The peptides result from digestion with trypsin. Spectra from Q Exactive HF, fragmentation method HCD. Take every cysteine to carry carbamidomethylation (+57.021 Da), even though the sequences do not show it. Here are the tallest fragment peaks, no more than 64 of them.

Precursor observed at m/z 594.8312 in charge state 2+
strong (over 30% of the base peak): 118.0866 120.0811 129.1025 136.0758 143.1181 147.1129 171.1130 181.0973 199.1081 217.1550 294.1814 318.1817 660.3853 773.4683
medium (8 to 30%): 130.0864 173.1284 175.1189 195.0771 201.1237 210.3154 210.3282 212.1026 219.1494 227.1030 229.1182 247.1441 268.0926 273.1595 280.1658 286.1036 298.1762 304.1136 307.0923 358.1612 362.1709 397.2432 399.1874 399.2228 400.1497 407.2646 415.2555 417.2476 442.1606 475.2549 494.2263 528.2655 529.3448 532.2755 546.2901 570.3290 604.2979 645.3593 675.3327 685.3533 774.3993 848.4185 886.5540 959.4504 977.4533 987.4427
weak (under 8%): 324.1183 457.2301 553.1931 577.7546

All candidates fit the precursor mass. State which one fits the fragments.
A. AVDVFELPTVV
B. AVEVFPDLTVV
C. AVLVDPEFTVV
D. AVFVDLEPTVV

The answer is AVFVDLEPTVV, option D.

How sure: 99%
Interpreted peaks:
- y1+, 118.0866
- y2+, 217.1550
- y4+, 415.2555
- b2+, 171.1130
- b3+, 318.1817
- b4+, 417.2476
- b5+, 532.2755
- b6+, 645.3593
- b7+, 774.3993
- y4-H2O+, 397.2432
- a2+, 143.1181
- internal-PTV-H2O, 280.1658
- internal-PTV, 298.1762
- internal-DLE, 358.1612
- internal-FVD, 362.1709
- internal-VDLE, 457.2301
- internal-FVDL, 475.2549
- F immonium, 120.0811